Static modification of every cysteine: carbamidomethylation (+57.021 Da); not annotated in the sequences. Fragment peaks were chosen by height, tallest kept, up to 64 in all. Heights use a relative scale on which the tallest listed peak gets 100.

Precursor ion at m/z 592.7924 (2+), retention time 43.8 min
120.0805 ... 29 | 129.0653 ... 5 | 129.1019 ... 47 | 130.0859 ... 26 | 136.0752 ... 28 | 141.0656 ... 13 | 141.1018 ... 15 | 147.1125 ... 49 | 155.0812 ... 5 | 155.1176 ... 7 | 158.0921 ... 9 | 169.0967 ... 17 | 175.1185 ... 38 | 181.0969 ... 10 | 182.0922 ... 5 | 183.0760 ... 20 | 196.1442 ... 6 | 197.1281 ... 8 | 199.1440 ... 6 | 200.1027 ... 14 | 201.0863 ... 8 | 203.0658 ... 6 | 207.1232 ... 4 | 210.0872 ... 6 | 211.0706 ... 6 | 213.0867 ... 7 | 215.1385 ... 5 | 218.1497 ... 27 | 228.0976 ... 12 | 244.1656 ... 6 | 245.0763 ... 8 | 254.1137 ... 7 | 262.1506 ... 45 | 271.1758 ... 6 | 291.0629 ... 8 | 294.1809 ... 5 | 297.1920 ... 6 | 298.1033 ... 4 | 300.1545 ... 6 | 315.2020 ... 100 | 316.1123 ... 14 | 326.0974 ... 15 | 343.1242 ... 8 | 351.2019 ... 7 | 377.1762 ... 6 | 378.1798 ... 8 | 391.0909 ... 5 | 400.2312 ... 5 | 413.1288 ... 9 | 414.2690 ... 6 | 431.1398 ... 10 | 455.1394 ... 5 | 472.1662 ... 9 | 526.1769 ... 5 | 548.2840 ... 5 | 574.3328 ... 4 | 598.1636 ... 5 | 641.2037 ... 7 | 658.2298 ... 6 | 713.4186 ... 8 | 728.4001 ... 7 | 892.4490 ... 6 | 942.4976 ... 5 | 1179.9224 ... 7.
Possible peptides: {"[Delta:H(2)C(2)]-NSDEADLVPAK": 0.80, "none of these": 0.20}
Identified fragments:
mz,ion
129.1019,y1-H2O
130.0859,y1-NH3
141.0656,b1
147.1125,y1
200.1027,a2
210.0872,b2-H2O
211.0706,b2-NH3
218.1497,y2
228.0976,b2
297.1920,y3-H2O
298.1033,int. DEA-H2O
300.1545,int. ADL
315.2020,y3
316.1123,int. DEA
326.0974,b3-NH3
343.1242,b3
414.2690,y4
431.1398,int. DEAD
455.1394,b4-NH3
472.1662,b4
526.1769,b5-NH3
641.2037,b6-NH3
658.2298,b6
713.4186,y7

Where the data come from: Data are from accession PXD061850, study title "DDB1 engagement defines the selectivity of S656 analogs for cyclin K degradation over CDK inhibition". Organism(s): Homo sapiens. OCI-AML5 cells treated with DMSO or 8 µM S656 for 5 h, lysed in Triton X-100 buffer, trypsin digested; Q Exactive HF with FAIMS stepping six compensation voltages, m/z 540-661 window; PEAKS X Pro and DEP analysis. Sample details: strain: OCI-AML5; material: cells. Protease: trypsin. Run on Q Exactive HF, fragmented with HCD.